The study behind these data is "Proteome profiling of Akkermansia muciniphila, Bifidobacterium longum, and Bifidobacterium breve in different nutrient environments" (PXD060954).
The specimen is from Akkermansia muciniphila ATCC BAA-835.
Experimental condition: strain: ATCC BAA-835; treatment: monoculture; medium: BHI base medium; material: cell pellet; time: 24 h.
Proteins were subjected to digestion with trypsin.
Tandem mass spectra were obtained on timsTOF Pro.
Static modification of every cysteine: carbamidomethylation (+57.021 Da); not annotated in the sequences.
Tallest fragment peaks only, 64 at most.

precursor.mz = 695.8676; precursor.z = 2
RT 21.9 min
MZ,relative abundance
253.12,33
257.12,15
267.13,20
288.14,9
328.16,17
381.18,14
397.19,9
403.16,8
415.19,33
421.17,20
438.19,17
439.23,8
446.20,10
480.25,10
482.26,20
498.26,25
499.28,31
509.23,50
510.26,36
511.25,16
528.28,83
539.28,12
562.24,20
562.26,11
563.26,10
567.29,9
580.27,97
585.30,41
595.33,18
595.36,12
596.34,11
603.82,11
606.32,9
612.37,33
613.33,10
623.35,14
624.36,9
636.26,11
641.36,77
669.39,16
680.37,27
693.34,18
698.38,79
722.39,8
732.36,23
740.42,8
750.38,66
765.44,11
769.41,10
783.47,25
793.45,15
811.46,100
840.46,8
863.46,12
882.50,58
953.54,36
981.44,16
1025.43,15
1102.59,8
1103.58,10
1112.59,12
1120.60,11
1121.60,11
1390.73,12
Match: AAQGSLIGIAAGQSF (almost certain)
Formula: C61H99N17O20
Share of listed intensity explained: 68%
Bonds covered: 11 of 14
Organism: Akkermansia muciniphila
Cleavage: one end was not made by the enzyme
Order taken from the database: A1-Q3, S14-F15
Assigned peaks: 253.12 -> y2; 257.12 -> internal AQG; 328.16 -> b4; 381.18 -> y3; 397.19 -> b5-H2O; 415.19 -> b5; 421.17 -> y4-NH3; 438.19 -> y4; 509.23 -> y5; 510.26 -> b6-H2O; 511.25 -> b6-NH3; 528.28 -> b6; 562.26 -> y6-H2O; 580.27 -> y6; 623.35 -> b7-H2O; 641.36 -> b7; 680.37 -> b8-H2O; 698.38 -> b8; 732.36 -> y8-H2O; 750.38 -> y8; 783.47 -> a9; 793.45 -> b9-H2O; 811.46 -> b9; 863.46 -> y9; 882.50 -> b10; 953.54 -> b11; 1102.59 -> y12-H2O; 1103.58 -> y12-NH3; 1120.60 -> y12; 1121.60 -> b13-NH3; 1390.73 -> p